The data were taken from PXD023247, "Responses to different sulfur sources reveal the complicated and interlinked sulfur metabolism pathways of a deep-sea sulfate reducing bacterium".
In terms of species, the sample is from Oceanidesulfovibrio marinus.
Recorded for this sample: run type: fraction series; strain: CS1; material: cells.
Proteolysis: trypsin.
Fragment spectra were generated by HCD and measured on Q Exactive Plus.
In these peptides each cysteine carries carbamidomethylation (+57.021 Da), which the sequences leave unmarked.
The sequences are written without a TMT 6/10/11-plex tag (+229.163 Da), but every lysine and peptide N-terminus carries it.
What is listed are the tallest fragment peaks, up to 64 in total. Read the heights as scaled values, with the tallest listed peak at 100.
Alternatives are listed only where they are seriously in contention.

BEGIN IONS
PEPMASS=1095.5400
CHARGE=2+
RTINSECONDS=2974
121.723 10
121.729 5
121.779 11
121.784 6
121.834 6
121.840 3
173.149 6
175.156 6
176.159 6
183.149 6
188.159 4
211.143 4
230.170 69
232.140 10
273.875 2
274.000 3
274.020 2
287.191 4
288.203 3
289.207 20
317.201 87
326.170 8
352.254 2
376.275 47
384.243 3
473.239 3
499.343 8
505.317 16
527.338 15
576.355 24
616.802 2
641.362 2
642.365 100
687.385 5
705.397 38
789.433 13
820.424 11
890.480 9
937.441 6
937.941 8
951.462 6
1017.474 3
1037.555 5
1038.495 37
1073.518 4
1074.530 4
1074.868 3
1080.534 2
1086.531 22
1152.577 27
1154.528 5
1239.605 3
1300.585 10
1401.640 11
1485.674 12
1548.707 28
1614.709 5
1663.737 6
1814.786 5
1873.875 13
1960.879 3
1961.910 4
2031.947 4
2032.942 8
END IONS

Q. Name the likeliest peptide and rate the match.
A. SPIDFTFDSMDEAEK
Estimated probability: 0.99

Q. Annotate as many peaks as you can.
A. 376.275 -> y1, 505.317 -> y2, 576.355 -> y3, 705.397 -> y4, 820.424 -> y5, 951.462 -> y6, 1038.495 -> y7, 1300.585 -> y9, 1401.640 -> y10, 1548.707 -> y11, 1663.737 -> y12, 1873.875 -> y14, 937.441 -> y14^2, 317.201 -> b1, 527.338 -> b3, 642.365 -> b4, 789.433 -> b5, 890.480 -> b6, 1037.555 -> b7, 1152.577 -> b8, 1239.605 -> b9, 1485.674 -> b11, 1614.709 -> b12, 1814.786 -> b14, 687.385 -> y4-18, 289.207 -> a1, 499.343 -> a3, 1086.531 -> precursor-18^2, 183.149 -> internal PI-28, 211.143 -> internal PI, 326.170 -> internal PID, 473.239 -> internal PIDF, 230.170 -> whole tag, 937.941 -> y14^2 13C